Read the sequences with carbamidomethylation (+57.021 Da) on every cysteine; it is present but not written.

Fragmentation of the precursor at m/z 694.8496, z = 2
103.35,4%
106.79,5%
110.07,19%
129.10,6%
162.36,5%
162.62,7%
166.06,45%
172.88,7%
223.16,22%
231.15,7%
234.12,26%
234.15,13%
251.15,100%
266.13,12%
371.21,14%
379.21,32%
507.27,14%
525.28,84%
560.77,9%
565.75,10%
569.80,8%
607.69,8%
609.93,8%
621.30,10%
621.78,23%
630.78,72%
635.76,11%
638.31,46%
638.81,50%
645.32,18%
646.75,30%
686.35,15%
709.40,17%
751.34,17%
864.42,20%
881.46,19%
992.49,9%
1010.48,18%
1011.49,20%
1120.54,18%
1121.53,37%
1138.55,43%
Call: IHQEGDALPGHSK [almost certain]
Calculated monoisotopic mass: 1387.6844 Da
Precursor error: +0.2 ppm
Backbone bonds with an ion: 9 of 12
Protein: Lysine-rich nucleolar protein 1 (KNOP1, Q1ED39)
Location: 218-230
Observed mass: 1387.685 Da
Identified fragments:
  110.07 imm(H)
  129.10 y1-H2O
  223.16 a2
  234.15 y2
  251.15 b2
  266.13 int. HQ
  371.21 y3
  379.21 b3
  507.27 y5-H2O
  525.28 y5
  560.77 y11-H2O 2+
  638.31 y12 2+
  638.81 y12 2+ 13C
  686.35 precursor-NH3 2+
  709.40 y7
  751.34 b7
  864.42 b8
  881.46 y9
  992.49 y10-H2O
  1010.48 y10
  1011.49 y10 13C
  1120.54 y11-H2O
  1121.53 y11-NH3
  1138.55 y11

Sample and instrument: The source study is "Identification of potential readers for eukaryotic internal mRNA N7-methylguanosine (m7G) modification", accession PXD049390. Organism(s): Homo sapiens. Conditions of this sample: strain: HepG2; material: cell lysate; extract: biotinylated RNA probe streptavidin pull-down; fraction: gel band 05. Proteins were digested with trypsin. MS/MS acquired on Orbitrap Fusion Lumos.